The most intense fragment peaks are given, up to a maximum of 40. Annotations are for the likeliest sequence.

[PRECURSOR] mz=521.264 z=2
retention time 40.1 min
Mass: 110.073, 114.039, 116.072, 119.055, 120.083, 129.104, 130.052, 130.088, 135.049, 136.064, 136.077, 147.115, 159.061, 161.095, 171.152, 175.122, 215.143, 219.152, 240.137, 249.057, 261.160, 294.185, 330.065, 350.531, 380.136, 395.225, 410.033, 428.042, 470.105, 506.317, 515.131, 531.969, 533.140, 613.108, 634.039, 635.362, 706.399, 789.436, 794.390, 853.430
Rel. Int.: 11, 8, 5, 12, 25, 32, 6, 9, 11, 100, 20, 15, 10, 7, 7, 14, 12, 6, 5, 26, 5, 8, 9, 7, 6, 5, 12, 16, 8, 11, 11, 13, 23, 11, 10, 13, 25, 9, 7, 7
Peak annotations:
175.122: y1 +R
506.317: y4 +AIF
635.362: y5 +E
706.399: y6 +A
853.430: y7 +M(ox)
789.436: y7-CH4SO
161.095: a2
120.083: Imm-F
Candidates:
1) STM(ox)AEAIFR | high, 99%
Modified residues: oxidation on M3
Elemental formula: C44H72N12O15S
Matched intensity: 20%
Bond coverage: 5 of 8
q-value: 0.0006
Neutral mass: 1040.513 Da

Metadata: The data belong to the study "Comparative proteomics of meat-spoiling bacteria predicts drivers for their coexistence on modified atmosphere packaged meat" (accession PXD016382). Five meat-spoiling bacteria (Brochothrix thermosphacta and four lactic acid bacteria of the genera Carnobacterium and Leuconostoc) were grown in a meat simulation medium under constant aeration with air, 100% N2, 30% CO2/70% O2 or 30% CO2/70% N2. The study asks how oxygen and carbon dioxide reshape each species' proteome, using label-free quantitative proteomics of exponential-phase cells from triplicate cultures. The sample: material: bacterial cells; medium: meat simulation medium; time: exponential growth phase. The protease used was trypsin. Run on Q Exactive HF-X, fragmented with HCD.